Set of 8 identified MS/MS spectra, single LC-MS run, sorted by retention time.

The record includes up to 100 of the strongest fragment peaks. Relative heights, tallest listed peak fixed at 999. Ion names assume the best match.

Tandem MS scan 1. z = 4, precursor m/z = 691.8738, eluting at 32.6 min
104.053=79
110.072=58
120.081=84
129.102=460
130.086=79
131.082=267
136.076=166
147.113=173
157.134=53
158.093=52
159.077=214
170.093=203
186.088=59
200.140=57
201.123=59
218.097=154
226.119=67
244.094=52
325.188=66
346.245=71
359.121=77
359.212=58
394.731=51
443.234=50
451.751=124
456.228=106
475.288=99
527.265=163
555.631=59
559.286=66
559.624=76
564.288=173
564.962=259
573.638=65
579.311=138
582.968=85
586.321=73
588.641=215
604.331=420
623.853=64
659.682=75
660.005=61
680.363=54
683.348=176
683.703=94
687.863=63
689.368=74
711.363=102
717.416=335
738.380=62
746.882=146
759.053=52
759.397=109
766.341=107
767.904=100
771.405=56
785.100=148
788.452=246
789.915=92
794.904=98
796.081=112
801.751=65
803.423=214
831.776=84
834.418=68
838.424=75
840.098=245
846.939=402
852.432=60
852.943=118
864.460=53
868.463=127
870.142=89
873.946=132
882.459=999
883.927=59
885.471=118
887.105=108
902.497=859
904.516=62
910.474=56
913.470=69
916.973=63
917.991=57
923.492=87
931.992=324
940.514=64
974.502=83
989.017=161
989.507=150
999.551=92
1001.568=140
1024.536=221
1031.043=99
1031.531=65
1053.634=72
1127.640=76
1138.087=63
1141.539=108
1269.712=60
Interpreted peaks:
- 882.459: b16++
- 902.497: y8+
- 129.102: y1-H2O+
- 604.331: y5+
- 846.939: b15++
- 717.416: y6+
- 931.992: b17++
- 131.082: a2+
- 564.962: b15+++
- 788.452: y7+
- 1024.536: b19++
- 588.641: b16+++
- 159.077: b2+
- 147.113: y1+
- 989.017: b18++
- 1001.568: y9+
- 873.946: b16-NH3++
- 868.463: b8-H2O+
- 451.751: y8++
- 885.471: y8-NH3+
- 475.288: y4+
- 999.551: b9+
- 789.915: b14++
- 831.776: y22+++
- 130.086: y1-NH3+
- 1127.640: b10+
- 659.682: b18+++
- 838.424: b15-NH3++
- 586.321: y5-H2O+
- 346.245: y3+
- 623.853: b11-H2O++
- 186.088: NA internal
- 110.072: Imm-H
- 359.212: y6++
- 200.140: AK internal
- 244.094: EN internal
- 158.093: NA-CO internal
- 394.731: y7++
- 443.234: y8-NH3++
Sequence: SAIDTIREIKHAENNAVNAIEEAKK 0.99
Calculated monoisotopic mass: 2763.4515 Da
Cleavages seen: 14 of 24
Precursor neutral mass: 2763.466 Da
Stretches of unproven order: S1-A2, D4-I9, H11-N14, A23-K24

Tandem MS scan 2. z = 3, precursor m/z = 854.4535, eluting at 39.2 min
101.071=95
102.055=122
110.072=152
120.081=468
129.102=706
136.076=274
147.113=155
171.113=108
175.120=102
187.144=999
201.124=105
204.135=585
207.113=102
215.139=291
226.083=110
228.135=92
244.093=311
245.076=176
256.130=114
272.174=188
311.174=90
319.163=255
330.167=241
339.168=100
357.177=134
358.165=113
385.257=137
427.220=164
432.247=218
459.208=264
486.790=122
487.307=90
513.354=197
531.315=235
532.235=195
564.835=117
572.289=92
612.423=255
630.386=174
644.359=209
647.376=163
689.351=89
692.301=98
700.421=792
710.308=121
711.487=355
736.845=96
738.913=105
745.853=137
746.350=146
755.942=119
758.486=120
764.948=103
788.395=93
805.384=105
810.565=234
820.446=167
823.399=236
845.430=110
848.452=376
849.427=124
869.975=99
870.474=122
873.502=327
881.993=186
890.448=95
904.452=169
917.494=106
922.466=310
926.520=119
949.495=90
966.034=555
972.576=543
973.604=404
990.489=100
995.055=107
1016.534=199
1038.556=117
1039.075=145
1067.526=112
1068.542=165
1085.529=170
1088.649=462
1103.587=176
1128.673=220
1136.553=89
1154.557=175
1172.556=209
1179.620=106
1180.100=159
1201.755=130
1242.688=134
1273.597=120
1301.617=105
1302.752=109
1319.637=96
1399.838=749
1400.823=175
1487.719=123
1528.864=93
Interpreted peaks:
- 129.102: y1-H2O+
- 204.135: y2+
- 972.576: y9+
- 120.081: Imm-F
- 848.452: precursor-H2O+++
- 873.502: y8+
- 244.093: b2+
- 922.466: b8+
- 136.076: Imm-Y
- 319.163: y3+
- 823.399: b7+
- 531.315: y5+
- 1128.673: y11+
- 432.247: y4+
- 1172.556: b10+
- 1154.557: b10-H2O+
- 630.386: y6+
- 1085.529: b9+
- 904.452: b8-H2O+
- 820.446: y15++
- 147.113: y1+
- 110.072: Imm-H
- 746.350: b13++ 13C
- 745.853: b13++
- 1242.688: y12+
- 357.177: b3+
- 486.790: y9++
- 102.055: a1+
- 870.474: y16++ 13C
- 710.308: b6+
- 758.486: y7+
- 926.520: y17++
- 564.835: y11++
- 1038.556: y19++
- 1067.526: b9-H2O+
- 226.083: b2-H2O+
- 995.055: y18++
- 1179.620: b21++
- 917.494: y17-H2O++
- 738.913: y14++
- 1301.617: b11-H2O+
- 805.384: b7-H2O+
- 339.168: b3-H2O+
- 869.975: y16++
- 692.301: b6-H2O+
- 1319.637: b11+
- 736.845: b13-H2O++
- 228.135: NI internal
Sequence: ENIESHLVYSFNGVVDKVVIDGK 0.99
Calculated monoisotopic mass: 2560.3173 Da
Cleavages seen: 21 of 22
Precursor neutral mass: 2560.339 Da
Stretches of unproven order: E1-N2
Further peaks fit a co-eluting peptide: TLDEIQNDVTKETPASFEPTIDYVVVKIPR (4+), giving y1+ 175.120, b2+ 215.139, y2+ 272.174, b3+ 330.167, y3+ 385.257, b4+ 459.208, y4+ 513.354, y5+ 612.423, y6+ 711.487, y9+ 1088.649, y12+ 1399.838, b13+ 1487.719

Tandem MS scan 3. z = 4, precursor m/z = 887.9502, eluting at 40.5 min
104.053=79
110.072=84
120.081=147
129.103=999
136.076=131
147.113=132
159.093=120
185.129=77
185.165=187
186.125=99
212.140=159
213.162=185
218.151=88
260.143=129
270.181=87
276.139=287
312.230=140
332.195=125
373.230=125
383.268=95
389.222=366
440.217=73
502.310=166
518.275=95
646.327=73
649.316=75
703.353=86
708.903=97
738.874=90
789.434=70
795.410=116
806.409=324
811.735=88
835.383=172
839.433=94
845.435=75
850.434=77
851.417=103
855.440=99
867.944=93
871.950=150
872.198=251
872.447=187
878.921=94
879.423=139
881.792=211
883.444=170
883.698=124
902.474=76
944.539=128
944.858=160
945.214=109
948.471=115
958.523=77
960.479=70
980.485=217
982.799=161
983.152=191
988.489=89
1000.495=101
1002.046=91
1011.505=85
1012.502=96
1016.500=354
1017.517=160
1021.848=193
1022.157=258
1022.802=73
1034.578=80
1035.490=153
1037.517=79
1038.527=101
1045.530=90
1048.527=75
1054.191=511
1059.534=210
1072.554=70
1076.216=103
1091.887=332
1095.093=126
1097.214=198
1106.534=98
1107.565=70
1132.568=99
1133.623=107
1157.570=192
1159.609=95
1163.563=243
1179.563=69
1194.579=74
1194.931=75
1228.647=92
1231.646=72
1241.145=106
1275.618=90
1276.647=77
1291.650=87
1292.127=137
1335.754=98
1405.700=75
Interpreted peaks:
- 129.103: y1-H2O+
- 1054.191: y29+++
- 389.222: b3+
- 1016.500: y28+++
- 1091.887: y30+++
- 806.409: y23+++
- 276.139: b2+
- 872.198: precursor-CH4SO++++ 13C
- 1163.563: y11+
- 980.485: b16++
- 872.447: precursor-CH4SO++++ 13C2
- 835.383: y7+
- 883.444: precursor-H2O++++
- 502.310: b4+
- 982.799: y27+++
- 212.140: b2-CH4SO+
- 1035.490: y9+
- 871.950: precursor-CH4SO++++
- 1292.127: b24-H2O++
- 147.113: y1+
- 332.195: y3+
- 883.698: precursor-NH3++++
- 159.093: Imm-W
- 795.410: y16++
- 948.471: y8+
- 1132.568: b9+
- 1106.534: y10+
- 518.275: y4+
- 1228.647: b10-NH3+
- 738.874: y15++
- 218.151: y2+
- 1291.650: y12+
- 703.353: y14++
- 104.053: Imm-M
- 902.474: y18++
- 649.316: y5+
- 1405.700: y14+
- 646.327: y12++
- 789.434: b6+
- 1072.554: b18++
Sequence: M[Oxidation]KLITWLDDLRNDDVDIAGGKGASLGEMWNAK 0.99
Calculated monoisotopic mass: 3547.7439 Da
Cleavages seen: 21 of 31
Precursor neutral mass: 3547.772 Da
Stretches of unproven order: M1-K2, L7-D9, L10-D14, V15-D16, G26-E27

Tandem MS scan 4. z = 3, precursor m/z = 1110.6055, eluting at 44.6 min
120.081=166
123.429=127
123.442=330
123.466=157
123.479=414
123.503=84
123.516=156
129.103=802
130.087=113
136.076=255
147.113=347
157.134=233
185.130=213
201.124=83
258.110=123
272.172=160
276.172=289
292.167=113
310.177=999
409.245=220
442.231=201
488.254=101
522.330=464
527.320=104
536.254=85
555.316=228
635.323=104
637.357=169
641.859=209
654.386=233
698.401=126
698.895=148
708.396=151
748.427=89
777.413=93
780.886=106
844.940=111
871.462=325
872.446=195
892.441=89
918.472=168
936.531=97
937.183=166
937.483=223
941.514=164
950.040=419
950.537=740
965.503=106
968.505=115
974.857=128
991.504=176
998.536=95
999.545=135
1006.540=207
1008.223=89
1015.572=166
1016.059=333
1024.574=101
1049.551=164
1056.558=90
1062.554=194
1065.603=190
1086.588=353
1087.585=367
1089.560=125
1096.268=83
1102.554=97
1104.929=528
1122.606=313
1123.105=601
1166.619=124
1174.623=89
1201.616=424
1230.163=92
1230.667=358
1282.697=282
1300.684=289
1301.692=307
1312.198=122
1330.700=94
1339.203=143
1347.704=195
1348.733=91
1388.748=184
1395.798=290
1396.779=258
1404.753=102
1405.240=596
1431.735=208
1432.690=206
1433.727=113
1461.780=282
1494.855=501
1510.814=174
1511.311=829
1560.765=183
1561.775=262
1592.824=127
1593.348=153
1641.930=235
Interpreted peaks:
- 310.177: y2+
- 129.103: y1-H2O+
- 950.537: b16++ 13C
- 1123.105: b19++ 13C
- 1104.929: precursor-NH3+++
- 1494.855: b13+
- 522.330: y4+
- 1201.616: y10+
- 950.040: b16++
- 1087.585: y9+ 13C
- 1086.588: y9+
- 147.113: y1+
- 871.462: y7+
- 1122.606: b19++
- 1301.692: y11+ 13C
- 1395.798: b12+
- 276.172: FK internal
- 1300.684: y11+
- 1282.697: b11+
- 1561.775: y13+ 13C
- 136.076: Imm-Y
- 1641.930: b14+
- 157.134: a2+
- 654.386: b6+
- 555.316: b5+
- 409.245: y3+
- 185.130: b2+
- 641.859: b11++
- 1431.735: y12+
- 1006.540: b17-H2O++
- 442.231: b4+
- 1560.765: y13+
- 1510.814: b26++
- 637.357: y5+
- 918.472: y15++
- 120.081: Imm-F
- 1015.572: b17++
- 941.514: b16-NH3++
- 708.396: y6+
- 999.545: y8+
- 698.401: b12++
- 258.110: EQ internal
- 292.167: y2-H2O+
- 130.087: y1-NH3+
- 844.940: y14++
- 780.886: y13++
- 527.320: a5+
- 1404.753: b24++
- 488.254: KEMV internal
- 1230.163: b21++
- 536.254: FKEM internal
Sequence: ALEQLVLTREELVFKEMVDSKYADLVYK 0.99
Calculated monoisotopic mass: 3328.7629 Da
Cleavages seen: 21 of 27
Precursor neutral mass: 3328.795 Da
Stretches of unproven order: A1-L2, E3-Q4, L7-E11

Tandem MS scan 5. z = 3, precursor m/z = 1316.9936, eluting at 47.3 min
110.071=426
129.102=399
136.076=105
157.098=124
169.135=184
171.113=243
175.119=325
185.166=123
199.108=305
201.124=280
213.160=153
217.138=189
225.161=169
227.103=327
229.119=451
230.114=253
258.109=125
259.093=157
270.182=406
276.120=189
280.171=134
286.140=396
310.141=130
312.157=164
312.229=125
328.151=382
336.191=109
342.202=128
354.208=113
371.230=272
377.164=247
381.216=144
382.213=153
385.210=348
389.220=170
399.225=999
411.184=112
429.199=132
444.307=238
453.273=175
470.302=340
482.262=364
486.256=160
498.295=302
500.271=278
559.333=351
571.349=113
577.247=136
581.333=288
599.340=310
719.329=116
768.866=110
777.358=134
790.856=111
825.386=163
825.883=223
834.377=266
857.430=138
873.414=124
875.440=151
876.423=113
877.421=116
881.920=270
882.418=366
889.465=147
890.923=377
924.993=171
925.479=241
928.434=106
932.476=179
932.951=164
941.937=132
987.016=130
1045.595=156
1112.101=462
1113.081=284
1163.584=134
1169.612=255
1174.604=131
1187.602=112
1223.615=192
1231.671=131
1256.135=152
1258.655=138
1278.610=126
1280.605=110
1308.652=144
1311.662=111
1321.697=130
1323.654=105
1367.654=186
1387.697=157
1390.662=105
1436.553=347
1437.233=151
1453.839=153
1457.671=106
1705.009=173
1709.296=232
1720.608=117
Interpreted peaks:
- 229.119: b2+
- 201.124: a2+
- 377.164: y3+
- 276.120: y2+
- 924.993: b17++
- 1387.697: b26++
- 259.093: y2-NH3+
- 1045.595: b9+
- 1437.233: b27++
- 889.465: b16++
- 1258.655: b24++
- 577.247: y5+
- 1321.697: b11+
- 342.202: b3+
- 258.109: y2-H2O+
- 719.329: y7+
- 1187.602: b22++
Sequence: VEIFKSEVIEFGKAAEAPVEEAAAEEVVEEAAAETQE 0.90
Calculated monoisotopic mass: 3947.9052 Da
Cleavages seen: 14 of 36
Precursor neutral mass: 3947.959 Da
Stretches of unproven order: V1-E2, F4-I9, E10-F11, G12-E16, P18-A22, V28-E30, A33-E34, Q36-E37

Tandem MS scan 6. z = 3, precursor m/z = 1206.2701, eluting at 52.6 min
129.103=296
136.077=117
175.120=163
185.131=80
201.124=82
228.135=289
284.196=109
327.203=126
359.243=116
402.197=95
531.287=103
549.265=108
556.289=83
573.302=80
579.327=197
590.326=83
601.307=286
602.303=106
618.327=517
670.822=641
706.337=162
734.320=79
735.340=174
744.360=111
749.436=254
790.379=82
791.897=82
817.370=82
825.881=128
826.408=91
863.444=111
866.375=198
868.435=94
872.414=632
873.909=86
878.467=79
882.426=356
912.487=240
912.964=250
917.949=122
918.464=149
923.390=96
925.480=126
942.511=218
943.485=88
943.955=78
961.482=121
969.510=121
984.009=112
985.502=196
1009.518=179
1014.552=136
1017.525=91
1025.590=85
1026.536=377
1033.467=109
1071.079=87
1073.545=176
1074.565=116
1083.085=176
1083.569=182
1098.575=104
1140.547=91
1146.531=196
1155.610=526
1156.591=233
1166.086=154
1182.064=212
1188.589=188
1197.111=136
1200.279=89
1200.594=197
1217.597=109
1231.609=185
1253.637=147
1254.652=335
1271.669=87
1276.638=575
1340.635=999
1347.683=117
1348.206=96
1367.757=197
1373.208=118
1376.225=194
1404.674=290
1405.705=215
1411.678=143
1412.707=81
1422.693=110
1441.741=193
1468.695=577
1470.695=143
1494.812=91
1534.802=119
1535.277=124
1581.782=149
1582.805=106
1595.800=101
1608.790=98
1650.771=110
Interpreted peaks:
- 872.414: y7+
- 1155.610: y10+
- 1254.652: y11+
- 1182.064: b21++
- 866.375: b8+
- 1200.594: precursor-NH3+++
- 1367.757: y12+
- 985.502: y8+
- 1376.225: y24++
- 1441.741: y25++
- 1231.609: b22++
- 735.340: b7+
- 175.120: y1+
- 1373.208: b25++
- 1347.683: y23++
- 284.196: GLI internal
- 549.265: b5+
- 1098.575: y9+
- 531.287: y4+
- 923.390: b9+
- 402.197: b4+
- 1200.279: precursor-H2O+++
- 1412.707: b26-H2O++
Sequence: TGKDFGEMGPDEIEMILEEKIVGLIPEDENIR 0.90
Calculated monoisotopic mass: 3615.7688 Da
Cleavages seen: 13 of 31
Precursor neutral mass: 3615.788 Da
Stretches of unproven order: T1-D4, G6-E7, P10-K20, P26-D28, E29-I31
Further peaks fit a co-eluting peptide: GAVVGGDTSGPEILKIEEALDLID (2+), giving b3+ 228.135, b4+ 327.203, b9+ 744.360, b14+ 1253.637

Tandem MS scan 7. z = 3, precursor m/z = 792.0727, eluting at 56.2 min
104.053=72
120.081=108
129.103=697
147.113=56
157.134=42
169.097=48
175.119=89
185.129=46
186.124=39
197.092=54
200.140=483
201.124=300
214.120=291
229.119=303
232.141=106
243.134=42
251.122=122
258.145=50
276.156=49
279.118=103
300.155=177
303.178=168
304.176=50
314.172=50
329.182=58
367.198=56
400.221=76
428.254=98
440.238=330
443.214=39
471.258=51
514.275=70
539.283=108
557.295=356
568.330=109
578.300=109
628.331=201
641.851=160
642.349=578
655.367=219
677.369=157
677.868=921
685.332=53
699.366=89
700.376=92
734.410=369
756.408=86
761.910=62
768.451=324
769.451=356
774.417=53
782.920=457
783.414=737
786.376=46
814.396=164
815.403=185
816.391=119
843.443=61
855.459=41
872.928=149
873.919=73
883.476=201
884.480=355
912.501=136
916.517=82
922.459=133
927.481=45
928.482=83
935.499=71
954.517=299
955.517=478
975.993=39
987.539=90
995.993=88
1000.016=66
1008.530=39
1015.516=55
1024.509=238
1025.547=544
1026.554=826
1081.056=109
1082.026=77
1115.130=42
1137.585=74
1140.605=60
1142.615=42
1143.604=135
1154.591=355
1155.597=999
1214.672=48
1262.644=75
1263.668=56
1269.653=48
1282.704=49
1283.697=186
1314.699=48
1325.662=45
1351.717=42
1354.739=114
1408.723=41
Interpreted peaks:
- 129.103: y1-H2O+
- 214.120: b2+
- 1024.509: y17++
- 872.928: y14++
- 922.459: y15++
- 816.391: y13++
- 1081.056: y18++
- 120.081: Imm-F
- 995.993: y16++
- 104.053: Imm-M
- 514.275: b5-NH3+
- 367.198: b4-NH3+
- 147.113: y1+
- 1015.516: y17-H2O++
- 197.092: b2-NH3+
- 258.145: y2-H2O+
- 276.156: y2+
- 186.124: a2+
- 975.993: b17-NH3++
Sequence: VNLGFVIAEFNRDLTFMMEK 0.90
Calculated monoisotopic mass: 2373.1861 Da
Cleavages seen: 8 of 19
Precursor neutral mass: 2373.196 Da
Stretches of unproven order: V1-N2, A8-M18

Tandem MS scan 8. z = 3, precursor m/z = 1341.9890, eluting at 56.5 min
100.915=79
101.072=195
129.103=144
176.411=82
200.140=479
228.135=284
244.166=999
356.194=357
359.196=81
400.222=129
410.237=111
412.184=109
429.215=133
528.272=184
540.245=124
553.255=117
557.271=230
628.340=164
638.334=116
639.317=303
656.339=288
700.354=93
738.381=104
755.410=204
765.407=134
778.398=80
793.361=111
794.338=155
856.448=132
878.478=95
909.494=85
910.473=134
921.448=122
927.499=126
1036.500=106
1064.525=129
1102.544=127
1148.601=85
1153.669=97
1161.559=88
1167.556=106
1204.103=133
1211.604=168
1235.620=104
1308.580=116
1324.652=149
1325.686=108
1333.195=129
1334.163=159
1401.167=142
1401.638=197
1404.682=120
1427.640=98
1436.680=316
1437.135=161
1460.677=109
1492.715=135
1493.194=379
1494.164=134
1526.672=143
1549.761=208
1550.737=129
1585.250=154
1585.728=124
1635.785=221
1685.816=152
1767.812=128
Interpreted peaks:
- 244.166: y2+
- 200.140: a2+
- 356.194: b3+
- 639.317: b7-NH3+
- 656.339: b7+
- 228.135: b2+
- 557.271: b6+
- 755.410: b8+
- 101.072: Imm-Q
- 628.340: a7+
- 129.103: y1-H2O+
- 1526.672: y12+
- 1492.715: y26++
- 910.473: b10-NH3+
- 856.448: b9+
- 1767.812: y15+
- 927.499: b10+
- 540.245: b6-NH3+
- 921.448: y7+
- 638.334: b7-H2O+
- 793.361: y6+
- 738.381: b8-NH3+
- 1427.640: y25-NH3++
- 1153.669: b12+
- 909.494: b10-H2O+
- 359.196: y3+
Sequence: NIQSGGVVTAILANAFDEDLIDGAIVMMEDKWTM[Oxidation]DPK 0.90
Calculated monoisotopic mass: 4022.9315 Da
Cleavages seen: 15 of 36
Precursor neutral mass: 4022.945 Da
Stretches of unproven order: N1-I2, S4-G6, A13-D22, G23-I25, V26-D30, W32-M34, P36-K37

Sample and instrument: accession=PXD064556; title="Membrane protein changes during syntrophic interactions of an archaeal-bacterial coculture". The study's record names Nitratidesulfovibrio vulgaris str. Hildenborough and Methanococcus maripaludis S2. Sample conditions: treatment: monoculture; material: whole cells; medium: CCMA medium, anaerobic, 37 °C; time: stationary phase. Digest: trypsin. Fragment spectra were generated by HCD and measured on Orbitrap Exploris 480.